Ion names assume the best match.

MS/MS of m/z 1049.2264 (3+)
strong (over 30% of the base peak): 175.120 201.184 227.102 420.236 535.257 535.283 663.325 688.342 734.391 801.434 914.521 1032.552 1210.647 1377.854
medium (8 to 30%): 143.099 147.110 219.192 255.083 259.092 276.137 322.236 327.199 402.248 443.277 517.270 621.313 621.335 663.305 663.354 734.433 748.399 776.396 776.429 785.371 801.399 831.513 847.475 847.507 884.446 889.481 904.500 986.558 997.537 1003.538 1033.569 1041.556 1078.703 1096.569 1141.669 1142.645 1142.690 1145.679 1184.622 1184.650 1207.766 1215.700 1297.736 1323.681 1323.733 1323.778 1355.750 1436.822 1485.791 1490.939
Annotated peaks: y1 at 175.120; y3 at 402.248; y4 at 517.270; y6 at 688.342; y7 at 801.434; y8 at 914.521; y11 at 1184.650; y12 at 1297.736; b1 at 420.236; b3 at 621.313; b4 at 734.391; b5 at 847.475; b6 at 904.500; b7 at 1032.552; y10-NH3 at 1096.569
Top hit: [+304.2054]-DSNLIGQLFQSDPELAQAILGNDLNR
Confidence: 90%
Mass error: +6.8 ppm
Intensity explained: 32%
Further peaks fit a co-eluting peptide: [+304.2054]-DDQILNVLVTYTASSR, 2+, precursor 1050.07. Ions: b3 at 663.325; y8 at 884.446; y9 at 997.537; b6 at 1003.538; y11 at 1210.647; y12 at 1323.733; y13 at 1436.822

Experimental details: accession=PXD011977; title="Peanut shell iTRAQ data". The origin of the sample is Arachis hypogaea. The sample: run type: fraction series; material: shell; extract: high-pH reversed-phase peptide fraction; itraq channels: mixed treatment conditions. Proteins were proteolysed with trypsin. Instrument used: TripleTOF 5600.